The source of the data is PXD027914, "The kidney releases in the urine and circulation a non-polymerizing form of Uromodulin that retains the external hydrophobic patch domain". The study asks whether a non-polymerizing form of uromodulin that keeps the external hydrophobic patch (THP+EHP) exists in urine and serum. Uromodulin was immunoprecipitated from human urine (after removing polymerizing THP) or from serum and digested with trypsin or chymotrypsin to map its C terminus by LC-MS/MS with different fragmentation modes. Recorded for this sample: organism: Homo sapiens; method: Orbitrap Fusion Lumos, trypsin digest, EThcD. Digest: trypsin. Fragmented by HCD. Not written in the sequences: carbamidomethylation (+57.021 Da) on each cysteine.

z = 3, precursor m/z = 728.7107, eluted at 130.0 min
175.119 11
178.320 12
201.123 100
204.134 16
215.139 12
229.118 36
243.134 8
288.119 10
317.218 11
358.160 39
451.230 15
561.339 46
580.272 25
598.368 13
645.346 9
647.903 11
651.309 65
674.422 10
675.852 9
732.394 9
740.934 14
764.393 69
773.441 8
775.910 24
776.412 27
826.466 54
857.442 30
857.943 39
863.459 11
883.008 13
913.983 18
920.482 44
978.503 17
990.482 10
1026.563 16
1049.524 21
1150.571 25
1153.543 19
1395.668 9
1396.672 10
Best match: DIELYSLCEHHLLPFIGK (prob. 99%)
PTMs: only the fixed ones; Theoretical neutral mass: 2183.1085 Da; Precursor error: +0.8 ppm; Share of listed intensity explained: 46%; Bond coverage: 10 of 17; Residues whose order the peaks leave open: D1-I2, C8-L12, P14-F15, G17-K18
Fragment ions:
175.119 11 unassigned
178.320 12 unassigned
201.123 100 a2
204.134 16 y2
215.139 12 unassigned
229.118 36 b2
243.134 8 unassigned
288.119 10 unassigned
317.218 11 y3
358.160 39 b3
451.230 15 unassigned
561.339 46 y5
580.272 25 unassigned
598.368 13 unassigned
645.346 9 unassigned
647.903 11 unassigned
651.309 65 unassigned
674.422 10 y6
675.852 9 y11 2+
732.394 9 y12 2+
740.934 14 unassigned
764.393 69 unassigned
773.441 8 unassigned
775.910 24 y13 2+
776.412 27 y13 2+ isotope
826.466 54 unassigned
857.442 30 y14 2+
857.943 39 y14 2+ isotope
863.459 11 unassigned
883.008 13 unassigned
913.983 18 y15 2+
920.482 44 unassigned
978.503 17 y16 2+
990.482 10 unassigned
1026.563 16 unassigned
1049.524 21 unassigned
1150.571 25 unassigned
1153.543 19 unassigned
1395.668 9 unassigned
1396.672 10 unassigned
Apparently also in the isolation window: SIGHHLKPVLIVADNGLTEGVLAEFER, 4+, precursor 729.40. Ions: y1 175.119, y3 451.230, y4 580.272, b6 645.346, y5 651.309, y6 764.393, b7 773.441, y7 863.459, y8 920.482, y9 1049.524, y10 1150.571